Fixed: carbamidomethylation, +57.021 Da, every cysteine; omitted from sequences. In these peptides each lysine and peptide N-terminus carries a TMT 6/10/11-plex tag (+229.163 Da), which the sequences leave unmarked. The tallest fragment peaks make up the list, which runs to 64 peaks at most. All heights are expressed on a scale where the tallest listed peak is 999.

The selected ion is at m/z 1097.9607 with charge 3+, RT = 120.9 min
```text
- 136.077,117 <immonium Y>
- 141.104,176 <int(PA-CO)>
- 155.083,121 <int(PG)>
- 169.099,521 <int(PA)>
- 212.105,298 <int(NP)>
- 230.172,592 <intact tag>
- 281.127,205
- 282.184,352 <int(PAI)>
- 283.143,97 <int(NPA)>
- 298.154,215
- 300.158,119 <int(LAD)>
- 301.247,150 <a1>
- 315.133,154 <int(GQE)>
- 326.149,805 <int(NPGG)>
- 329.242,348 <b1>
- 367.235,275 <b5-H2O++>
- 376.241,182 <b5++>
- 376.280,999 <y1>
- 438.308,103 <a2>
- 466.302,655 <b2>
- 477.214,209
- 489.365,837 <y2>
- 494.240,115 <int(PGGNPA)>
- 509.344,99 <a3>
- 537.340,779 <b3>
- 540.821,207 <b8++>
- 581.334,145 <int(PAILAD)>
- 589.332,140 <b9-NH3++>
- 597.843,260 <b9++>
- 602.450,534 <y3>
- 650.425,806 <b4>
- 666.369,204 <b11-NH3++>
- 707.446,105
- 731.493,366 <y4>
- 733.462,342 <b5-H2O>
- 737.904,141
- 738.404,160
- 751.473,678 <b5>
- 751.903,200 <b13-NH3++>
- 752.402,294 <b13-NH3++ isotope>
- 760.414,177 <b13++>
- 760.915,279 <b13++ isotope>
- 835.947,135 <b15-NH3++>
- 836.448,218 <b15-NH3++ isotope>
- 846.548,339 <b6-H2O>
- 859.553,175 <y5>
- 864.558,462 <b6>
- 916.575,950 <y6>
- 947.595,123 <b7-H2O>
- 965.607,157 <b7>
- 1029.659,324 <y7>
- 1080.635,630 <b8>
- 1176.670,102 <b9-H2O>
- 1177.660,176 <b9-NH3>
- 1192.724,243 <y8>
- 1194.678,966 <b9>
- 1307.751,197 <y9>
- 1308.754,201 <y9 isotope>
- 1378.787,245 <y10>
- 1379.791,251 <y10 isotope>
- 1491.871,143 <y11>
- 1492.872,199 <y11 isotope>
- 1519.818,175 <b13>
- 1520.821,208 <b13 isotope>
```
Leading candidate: VHALTITDNPGGNPAILADYLGQEILK (prob. 0.99)
Mods: only the fixed ones | Elemental formula: C143[13C]8H245N35[15N]2O44 | Precursor mass error: +9.8 ppm | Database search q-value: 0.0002 | Protein match: Methylenetetrahydrofolate reductase (Dhaf_0077, B8FY41) | Location: 48-74 | Observed mass: 3290.860 Da

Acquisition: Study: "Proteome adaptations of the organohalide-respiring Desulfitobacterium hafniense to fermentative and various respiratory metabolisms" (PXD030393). The material is from Desulfitobacterium hafniense DCB-2. Sample conditions: strain: DCB-2; material: cells; extract: OFF-Gel peptide fraction; fraction: 02. enzyme=trypsin. Note that the data were acquired on Orbitrap Fusion Lumos with HCD fragmentation.